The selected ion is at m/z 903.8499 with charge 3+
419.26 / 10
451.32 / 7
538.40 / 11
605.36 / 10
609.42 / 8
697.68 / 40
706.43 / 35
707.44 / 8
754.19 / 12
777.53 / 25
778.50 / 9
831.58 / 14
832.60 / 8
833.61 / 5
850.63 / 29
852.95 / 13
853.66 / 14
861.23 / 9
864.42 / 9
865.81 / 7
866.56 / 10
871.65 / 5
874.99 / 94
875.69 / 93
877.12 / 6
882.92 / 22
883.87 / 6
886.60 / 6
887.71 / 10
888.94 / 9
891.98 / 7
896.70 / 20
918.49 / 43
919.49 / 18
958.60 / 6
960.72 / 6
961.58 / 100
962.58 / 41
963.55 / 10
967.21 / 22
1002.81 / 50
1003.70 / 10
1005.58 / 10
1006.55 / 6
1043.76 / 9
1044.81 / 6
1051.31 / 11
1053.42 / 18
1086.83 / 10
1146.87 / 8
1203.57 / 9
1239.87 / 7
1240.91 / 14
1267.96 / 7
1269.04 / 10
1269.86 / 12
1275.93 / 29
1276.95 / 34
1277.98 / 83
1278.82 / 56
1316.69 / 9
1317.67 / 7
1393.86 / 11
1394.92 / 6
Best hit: (tmtpro)-NWTPDSPTIK(tmtpro)PSPAASK(tmtpro)
Assignment confidence: 99%
Modifications: a TMTpro tag on the N-terminus, a TMTpro tag on K10 and a TMTpro tag on K17
Elemental formula: C104[13C]21H200N24[15N]6O35
Mass error: -1.5 ppm
Intensity explained: 55%
Bonds covered: 13 of 16
Source protein: Thioredoxin-dependent peroxide reductase, mitochondrial (PRDX3, P30048)
Protein's organism: Homo sapiens
Measured neutral mass: 2708.528 Da
Order not fixed by the main ion series: P4-D5, P7-T8, P13-A14
Peak identities: 419.26 (b1) | 451.32 (y1) | 538.40 (y2) | 605.36 (b2) | 609.42 (y3) | 697.68 (y8(2+)) | 706.43 (b3) | 707.44 (b3 isotope) | 754.19 (y9(2+)) | 777.53 (y5) | 778.50 (y5 isotope) | 852.95 (y11(2+)) | 864.42 (y6) | 874.99 (b10(2+)) | 887.71 (y12-18(2+)) | 896.70 (y12(2+)) | 918.49 (b5) | 919.49 (b5 isotope) | 961.58 (y7) | 962.58 (y7 isotope) | 967.21 (b12(2+)) | 1002.81 (y14(2+)) | 1005.58 (b6) | 1006.55 (b6 isotope) | 1051.31 (b14(2+)) | 1053.42 (y15(2+)) | 1086.83 (b15(2+)) | 1203.57 (b8) | 1316.69 (b9) | 1317.67 (b9 isotope) | 1393.86 (y8) | 1394.92 (y8 isotope)

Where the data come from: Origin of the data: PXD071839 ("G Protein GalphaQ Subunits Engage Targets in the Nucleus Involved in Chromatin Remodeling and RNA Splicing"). The sample was prepared from Homo sapiens. Experimental condition: strain: HEK293A; material: cells; extract: streptavidin pulldown of biotinylated proteins; multiplexed conditions: Galphaq(Q209L)-TurboID, Galphaq(wild type)-TurboID, TurboID-CaaX control. Digestion protease: trypsin. Mass spectrometer Orbitrap Fusion, fragmentation CID. Fragment masses are of low resolution, good to about 0.5 m/z.